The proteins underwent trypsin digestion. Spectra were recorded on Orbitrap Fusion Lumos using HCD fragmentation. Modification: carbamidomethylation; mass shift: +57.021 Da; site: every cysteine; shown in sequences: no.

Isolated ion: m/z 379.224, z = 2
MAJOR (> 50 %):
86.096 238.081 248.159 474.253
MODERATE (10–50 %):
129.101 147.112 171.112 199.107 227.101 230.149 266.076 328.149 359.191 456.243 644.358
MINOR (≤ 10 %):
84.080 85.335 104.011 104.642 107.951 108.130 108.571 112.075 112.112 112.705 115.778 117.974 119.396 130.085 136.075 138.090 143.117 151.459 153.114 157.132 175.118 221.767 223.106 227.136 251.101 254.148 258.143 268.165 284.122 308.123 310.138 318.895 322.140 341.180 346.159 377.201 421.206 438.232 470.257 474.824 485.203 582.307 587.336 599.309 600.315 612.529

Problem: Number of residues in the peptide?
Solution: Its length is 7 residues.

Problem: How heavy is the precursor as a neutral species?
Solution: 756.433 Da; that is (m/z − 1.00728) times 2.

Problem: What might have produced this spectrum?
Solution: IGLPETK, very strong

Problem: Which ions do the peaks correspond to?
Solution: 84.080 [Imm-K-NH3], 86.096 [Imm-L/I], 129.101 [y1-H2O], 130.085 [y1-NH3], 143.117 [a2], 147.112 [y1], 171.112 [b2], 199.107 [internal-PE-CO], 227.101 [internal-PE], 230.149 [y2-H2O], 248.159 [y2], 268.165 [internal-GLP], 310.138 [internal-PET-H2O], 328.149 [internal-PET], 359.191 [y3-H2O], 377.201 [y3], 456.243 [y4-H2O], 474.253 [y4], 587.336 [y5], 644.358 [y6]